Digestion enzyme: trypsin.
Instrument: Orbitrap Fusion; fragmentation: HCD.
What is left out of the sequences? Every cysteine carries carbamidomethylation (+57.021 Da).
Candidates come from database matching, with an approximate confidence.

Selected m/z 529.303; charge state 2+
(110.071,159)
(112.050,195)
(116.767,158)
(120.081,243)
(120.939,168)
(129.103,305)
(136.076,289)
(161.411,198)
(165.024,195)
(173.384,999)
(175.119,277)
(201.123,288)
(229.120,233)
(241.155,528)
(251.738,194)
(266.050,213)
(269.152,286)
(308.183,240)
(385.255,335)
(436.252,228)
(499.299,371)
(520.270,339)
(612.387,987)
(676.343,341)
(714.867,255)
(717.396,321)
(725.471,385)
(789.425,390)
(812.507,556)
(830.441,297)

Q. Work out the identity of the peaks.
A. 175.119 (y1), 385.255 (y3), 499.299 (y4), 612.387 (y5), 725.471 (y6), 812.507 (y7)

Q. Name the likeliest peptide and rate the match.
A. SGTSLLNPLR
Chance of being right: 99%

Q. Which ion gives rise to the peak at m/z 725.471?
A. m/z: 725.471 | Ion: y6 | Description: the last 6 residues (LLNPLR), charge 1+